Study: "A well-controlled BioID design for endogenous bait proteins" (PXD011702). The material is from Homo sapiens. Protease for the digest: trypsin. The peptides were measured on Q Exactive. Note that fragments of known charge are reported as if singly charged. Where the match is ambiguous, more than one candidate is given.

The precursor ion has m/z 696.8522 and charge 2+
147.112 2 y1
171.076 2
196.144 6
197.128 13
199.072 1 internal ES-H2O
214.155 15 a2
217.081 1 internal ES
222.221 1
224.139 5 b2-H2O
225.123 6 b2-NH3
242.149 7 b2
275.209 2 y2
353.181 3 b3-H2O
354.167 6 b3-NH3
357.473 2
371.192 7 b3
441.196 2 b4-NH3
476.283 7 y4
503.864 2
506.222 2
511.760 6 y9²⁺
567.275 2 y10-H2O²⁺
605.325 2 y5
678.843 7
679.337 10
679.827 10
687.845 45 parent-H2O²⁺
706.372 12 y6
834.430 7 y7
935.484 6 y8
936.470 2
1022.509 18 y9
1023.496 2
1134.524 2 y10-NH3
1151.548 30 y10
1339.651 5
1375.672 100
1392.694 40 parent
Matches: {"QLESTQTESNKK": "99%"}
Mods: none
Elemental formula: C56H97N17O24
Theoretical neutral mass: 1391.6892 Da
Matched intensity: 60%
Measured neutral mass: 1391.690 Da
Order taken from the database: Q1-L2, S9-N10